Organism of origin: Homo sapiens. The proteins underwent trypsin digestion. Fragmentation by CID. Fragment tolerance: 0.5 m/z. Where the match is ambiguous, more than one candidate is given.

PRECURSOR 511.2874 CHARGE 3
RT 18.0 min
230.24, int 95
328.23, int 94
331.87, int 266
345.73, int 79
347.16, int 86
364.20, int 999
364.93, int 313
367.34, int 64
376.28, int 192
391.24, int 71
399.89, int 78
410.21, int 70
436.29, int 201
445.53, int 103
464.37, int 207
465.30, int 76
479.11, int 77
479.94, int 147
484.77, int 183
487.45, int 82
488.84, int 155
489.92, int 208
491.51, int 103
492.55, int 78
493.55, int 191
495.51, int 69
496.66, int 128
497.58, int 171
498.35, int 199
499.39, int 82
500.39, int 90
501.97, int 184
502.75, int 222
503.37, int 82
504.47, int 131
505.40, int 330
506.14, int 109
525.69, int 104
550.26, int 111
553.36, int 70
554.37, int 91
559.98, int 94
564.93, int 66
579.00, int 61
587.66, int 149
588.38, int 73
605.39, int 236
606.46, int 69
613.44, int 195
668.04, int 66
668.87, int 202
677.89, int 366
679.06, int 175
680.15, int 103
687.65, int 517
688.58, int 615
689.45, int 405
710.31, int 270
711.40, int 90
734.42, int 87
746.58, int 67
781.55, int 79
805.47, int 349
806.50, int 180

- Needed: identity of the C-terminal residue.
  Lysine (K)

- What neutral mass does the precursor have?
  1530.840 Da [(m/z − 1.00728) × 3].

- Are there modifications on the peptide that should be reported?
  Yes - a TMT 6/10/11-plex tag on the N-terminus and a TMT 6/10/11-plex tag on K9.

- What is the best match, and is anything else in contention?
  [TMT6plex]-ERPDAETQK[TMT6plex]
Estimated confidence: near certain, 99%

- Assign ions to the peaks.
  b4 2+ = 364.20 | y1 = 376.28 | b5 2+ = 399.89 | b6 2+ = 464.37 | y2 = 504.47 | precursor-H2O 3+ = 505.40 | y8 2+ = 587.66 | y3-NH3 = 588.38 | y3 = 605.39 | y3 iso1 = 606.46 | y4 = 734.42 | y5 = 805.47 | y5 iso1 = 806.50

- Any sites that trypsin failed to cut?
  No.